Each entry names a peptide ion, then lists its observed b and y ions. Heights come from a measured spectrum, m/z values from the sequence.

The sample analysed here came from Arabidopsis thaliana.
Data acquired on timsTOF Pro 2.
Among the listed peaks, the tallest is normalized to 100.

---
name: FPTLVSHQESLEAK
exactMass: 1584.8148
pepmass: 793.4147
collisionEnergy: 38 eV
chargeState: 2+
ms2:
- [1368.679, 61, "b12"]
- [1028.501, 56, "y9"]
- [941.469, 50, "y8"]
- [782.420, 88, "b7"]
- [547.309, 99, "y5"]
- [460.277, 56, "y4"]
- [347.193, 39, "y3"]
- [346.176, 100, "b3"]

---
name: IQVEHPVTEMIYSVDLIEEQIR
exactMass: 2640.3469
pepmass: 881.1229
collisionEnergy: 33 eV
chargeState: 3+
ms2:
- [1364.706, 26, "y11"]
- [1277.656, 22, "b11"]
- [1201.642, 35, "y10"]
- [1177.583, 53, "b20(2+)"]
- [1164.572, 30, "b10"]
- [1114.610, 41, "y9"]
- [1033.531, 4, "b9"]
- [1015.542, 22, "y8"]
- [927.969, 45, "b16(2+)"]
- [919.964, 43, "y15(2+)"]
- [900.515, 28, "y7"]
- [871.427, 40, "b15(2+)"]
- [813.913, 42, "b14(2+)"]
- [804.919, 57, "y13(2+)"]
- [803.441, 22, "b7"]
- [787.431, 57, "y6"]
- [739.398, 45, "y12(2+)"]
- [720.863, 41, "b12(2+)"]
- [682.856, 31, "y11(2+)"]
- [674.347, 100, "y5"]
- [639.332, 100, "b11(2+)"]
- [607.320, 9, "b5"]
- [601.325, 11, "y10(2+)"]
- [582.790, 43, "b10(2+)"]
- [545.304, 62, "y4"]
- [470.261, 33, "b4"]
- [416.262, 49, "y3"]
- [304.164, 51, "b5(2+)"]

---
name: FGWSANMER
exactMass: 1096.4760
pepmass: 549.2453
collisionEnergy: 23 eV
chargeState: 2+
ms2:
- [950.415, 58, "y8"]
- [893.393, 82, "y7"]
- [794.329, 61, "b7"]
- [707.314, 80, "y6"]
- [620.282, 49, "y5"]
- [549.245, 100, "y4"]